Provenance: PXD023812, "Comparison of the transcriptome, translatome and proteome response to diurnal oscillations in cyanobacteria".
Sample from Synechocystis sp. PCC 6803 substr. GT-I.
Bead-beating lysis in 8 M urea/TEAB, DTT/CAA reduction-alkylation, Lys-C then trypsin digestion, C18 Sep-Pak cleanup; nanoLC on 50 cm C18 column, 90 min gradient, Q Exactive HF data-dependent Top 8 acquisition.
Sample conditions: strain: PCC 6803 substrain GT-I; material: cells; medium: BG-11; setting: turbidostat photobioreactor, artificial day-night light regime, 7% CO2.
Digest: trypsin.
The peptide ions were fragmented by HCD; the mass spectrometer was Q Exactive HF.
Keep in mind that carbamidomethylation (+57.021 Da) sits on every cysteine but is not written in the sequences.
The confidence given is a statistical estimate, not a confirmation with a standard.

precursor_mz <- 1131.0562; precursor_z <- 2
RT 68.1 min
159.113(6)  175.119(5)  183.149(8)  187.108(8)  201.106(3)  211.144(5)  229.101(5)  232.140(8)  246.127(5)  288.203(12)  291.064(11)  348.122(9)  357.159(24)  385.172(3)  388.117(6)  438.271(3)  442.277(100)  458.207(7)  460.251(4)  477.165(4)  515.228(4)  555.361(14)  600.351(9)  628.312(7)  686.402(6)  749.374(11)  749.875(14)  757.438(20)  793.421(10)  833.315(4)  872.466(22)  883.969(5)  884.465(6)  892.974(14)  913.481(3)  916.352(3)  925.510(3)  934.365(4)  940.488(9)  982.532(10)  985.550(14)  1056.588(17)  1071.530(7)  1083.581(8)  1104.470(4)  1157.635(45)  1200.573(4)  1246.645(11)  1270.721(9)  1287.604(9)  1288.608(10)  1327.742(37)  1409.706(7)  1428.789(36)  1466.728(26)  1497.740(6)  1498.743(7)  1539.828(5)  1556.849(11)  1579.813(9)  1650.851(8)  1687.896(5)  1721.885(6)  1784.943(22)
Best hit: none found
Neutral mass: 2260.098 Da